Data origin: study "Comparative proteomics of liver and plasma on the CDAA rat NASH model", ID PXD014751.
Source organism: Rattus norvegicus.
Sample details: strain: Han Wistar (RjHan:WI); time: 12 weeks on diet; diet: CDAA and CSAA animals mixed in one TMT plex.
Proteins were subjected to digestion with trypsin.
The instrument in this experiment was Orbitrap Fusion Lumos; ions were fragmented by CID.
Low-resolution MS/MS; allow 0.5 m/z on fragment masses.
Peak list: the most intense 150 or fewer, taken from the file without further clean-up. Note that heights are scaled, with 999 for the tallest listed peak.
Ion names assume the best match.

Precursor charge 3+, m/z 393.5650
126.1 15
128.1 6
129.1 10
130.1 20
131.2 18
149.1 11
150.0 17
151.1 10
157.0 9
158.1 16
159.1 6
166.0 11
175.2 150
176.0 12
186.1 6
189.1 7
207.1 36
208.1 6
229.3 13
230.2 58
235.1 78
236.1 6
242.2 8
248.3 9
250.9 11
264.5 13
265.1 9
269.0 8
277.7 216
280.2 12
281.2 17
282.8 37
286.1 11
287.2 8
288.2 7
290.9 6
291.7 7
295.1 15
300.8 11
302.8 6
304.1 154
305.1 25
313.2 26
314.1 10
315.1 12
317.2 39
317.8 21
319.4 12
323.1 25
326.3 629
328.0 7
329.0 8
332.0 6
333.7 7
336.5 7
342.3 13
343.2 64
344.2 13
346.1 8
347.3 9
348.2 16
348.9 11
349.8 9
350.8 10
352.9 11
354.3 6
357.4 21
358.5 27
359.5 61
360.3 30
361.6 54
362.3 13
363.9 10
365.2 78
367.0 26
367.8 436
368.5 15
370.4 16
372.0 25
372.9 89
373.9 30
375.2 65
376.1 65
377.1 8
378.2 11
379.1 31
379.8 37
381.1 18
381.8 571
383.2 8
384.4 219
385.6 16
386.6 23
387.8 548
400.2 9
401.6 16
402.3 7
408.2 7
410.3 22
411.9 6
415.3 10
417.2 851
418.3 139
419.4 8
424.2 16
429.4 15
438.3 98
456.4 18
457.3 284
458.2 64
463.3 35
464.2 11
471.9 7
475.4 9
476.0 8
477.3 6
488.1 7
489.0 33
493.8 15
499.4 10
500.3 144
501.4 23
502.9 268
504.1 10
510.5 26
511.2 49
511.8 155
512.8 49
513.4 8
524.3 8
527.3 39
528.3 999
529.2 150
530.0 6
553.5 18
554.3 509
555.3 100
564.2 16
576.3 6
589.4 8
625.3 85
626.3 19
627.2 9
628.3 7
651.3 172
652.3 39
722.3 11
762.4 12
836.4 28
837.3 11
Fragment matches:
ion	m/z
y1	175.2
y2	304.1
y3	417.2
y4	554.3
y4^2	277.7
y5	651.3
y5^2	326.3
y7	836.4
b1	343.2
b2	457.3
b3	528.3
b4	625.3
b4^2	313.2
b5^2	381.8
b6^2	438.3
b7^2	502.9
b5-H2O^2	372.9
a3	500.3
precursor-H2O^3	387.8
y3 isotope	418.3
b2 isotope	458.2
b3 isotope	529.2
y4 isotope	555.3
b4 isotope	626.3
y5 isotope	652.3
y7 isotope	837.3
Proposed peptide: (+229.16)-INAPHLER
Estimated confidence: 0.99
Modified residues: a TMT 6/10/11-plex tag on the N-terminus | Formula: C49[13C]4H88N15[15N]O14 | Calculated monoisotopic mass: 1177.6770 Da | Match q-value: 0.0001 | Protein's organism: Rattus norvegicus | Cleavage: one end was not made by the enzyme | Residues the ladder does not order: none